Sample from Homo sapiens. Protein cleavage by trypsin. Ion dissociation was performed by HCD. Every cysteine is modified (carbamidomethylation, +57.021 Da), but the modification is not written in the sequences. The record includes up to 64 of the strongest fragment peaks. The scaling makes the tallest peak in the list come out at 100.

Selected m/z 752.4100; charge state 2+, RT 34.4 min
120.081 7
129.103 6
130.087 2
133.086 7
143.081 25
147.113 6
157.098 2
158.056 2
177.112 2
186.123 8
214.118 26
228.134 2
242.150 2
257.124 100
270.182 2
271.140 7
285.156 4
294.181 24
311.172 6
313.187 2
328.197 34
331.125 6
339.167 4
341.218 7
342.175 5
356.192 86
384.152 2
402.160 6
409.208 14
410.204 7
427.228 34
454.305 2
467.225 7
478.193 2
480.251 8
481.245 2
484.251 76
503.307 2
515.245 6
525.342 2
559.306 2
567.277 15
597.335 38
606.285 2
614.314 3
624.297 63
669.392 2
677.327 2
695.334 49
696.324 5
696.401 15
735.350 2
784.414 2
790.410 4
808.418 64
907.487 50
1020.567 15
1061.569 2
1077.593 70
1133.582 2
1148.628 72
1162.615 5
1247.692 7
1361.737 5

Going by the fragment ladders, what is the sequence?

The neutral mass is 1502.805 Da for the 2+ precursor at m/z 752.4100.

The y-ion series, read from the C-terminus, with a start of 19.018 (water plus a proton):
y1 147.113: +128.095 = K
y2 294.181: +147.068 = F
y3 409.208: +115.027 = D
y5 567.277: +158.069 = a gap that could be A + S, or G + T
y6 624.297: +57.020 = G
y7 695.334: +71.037 = A
y8 808.418: +113.084 = L/I
y9 907.487: +99.069 = V
y10 1020.567: +113.080 = L/I
y11 1077.593: +57.026 = G
y12 1148.628: +71.035 = A
y13 1247.692: +99.064 = V
y14 1361.737: +114.045 = N
Spacing between the final y ion and MH+: 142.08 = tentatively A + A

b series, read from the N-terminus, beginning at a proton (1.007):
b ion 143.081: +142.074 = tentatively A + A
b ion 257.124: +114.043 = N
b ion 356.192: +99.068 = V
b ion 427.228: +71.036 = A
b ion 484.251: +57.023 = G
b ion 597.335: +113.084 = L/I
b ion 696.401: +99.066 = V

These singly charged ions give only part of the sequence: [gap 142.074]NVAGLVLAG[gap 158.069]DFK. Mass does not tell L from I, so L stands for either.

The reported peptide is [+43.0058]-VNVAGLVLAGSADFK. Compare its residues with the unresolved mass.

142.074 Da is [+43.0058]-V, whose residues add up to 142.074.
158.069 Da is SA, whose residues add up to 158.069.
Whole peptide: calculated 1502.809 Da, measured 1502.805.

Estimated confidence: 0.99
Fragment matches: 147.11 = y1 | 294.18 = y2 | 409.21 = y3 | 567.28 = y5 | 624.30 = y6 | 695.33 = y7 | 808.42 = y8 | 907.49 = y9 | 1020.57 = y10 | 1077.59 = y11 | 1148.63 = y12 | 1247.69 = y13 | 1361.74 = y14 | 143.08 = b1 | 257.12 = b2 | 356.19 = b3 | 427.23 = b4 | 484.25 = b5 | 597.34 = b6 | 696.40 = b7 | 129.10 = y1-H2O | 130.09 = y1-NH3 | 606.29 = y6-H2O | 677.33 = y7-H2O | 790.41 = y8-H2O | 339.17 = b3-NH3 | 410.20 = b4-NH3 | 467.23 = b5-NH3 | 328.20 = a3 | 186.12 = int. NV-CO | 214.12 = int. NV | 228.13 = int. VAG | 242.15 = int. AGL | 270.18 = int. GLV | 285.16 = int. NVA | 331.13 = int. GSAD | 341.22 = int. VAGL | 342.18 = int. NVAG | 120.08 = immonium F